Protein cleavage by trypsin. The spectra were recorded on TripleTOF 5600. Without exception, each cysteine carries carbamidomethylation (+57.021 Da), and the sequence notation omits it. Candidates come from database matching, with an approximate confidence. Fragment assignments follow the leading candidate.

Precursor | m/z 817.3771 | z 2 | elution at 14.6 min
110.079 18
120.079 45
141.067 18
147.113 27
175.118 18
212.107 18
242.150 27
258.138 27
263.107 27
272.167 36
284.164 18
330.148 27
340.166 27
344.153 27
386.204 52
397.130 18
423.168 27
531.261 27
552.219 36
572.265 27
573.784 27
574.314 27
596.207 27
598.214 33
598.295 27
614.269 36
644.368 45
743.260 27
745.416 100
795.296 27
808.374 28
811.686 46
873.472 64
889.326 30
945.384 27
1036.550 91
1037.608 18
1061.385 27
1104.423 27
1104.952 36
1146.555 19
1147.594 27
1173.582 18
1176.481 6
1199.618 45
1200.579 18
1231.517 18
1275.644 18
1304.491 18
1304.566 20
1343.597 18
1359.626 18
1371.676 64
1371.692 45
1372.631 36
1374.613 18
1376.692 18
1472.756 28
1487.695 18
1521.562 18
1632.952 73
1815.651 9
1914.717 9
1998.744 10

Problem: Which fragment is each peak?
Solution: 147.113 (y1+ +K), 644.368 (y5+), 745.416 (y6+ +T), 873.472 (y7+ +Q), 1036.550 (y8+ +Y), 1199.618 (y9+ +Y), 1371.676 (y11+ +N[+0.9840]G), 263.107 (b2+ +FD), 598.214 (b5+ +N[+0.9840]GY), 889.326 (b7+ +YQ), 1231.517 (b10+ +TLQ), 386.204 (y3-NH3+), 743.260 (b6-H2O+), 808.374 (p-H2O++), 120.079 (imm F)

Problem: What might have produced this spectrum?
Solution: FDN[+0.9840]GYYQTLQQQK
Chance of being right: 0.90

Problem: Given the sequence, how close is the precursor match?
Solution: Calc. m/z 817.3783, error -1.4 ppm.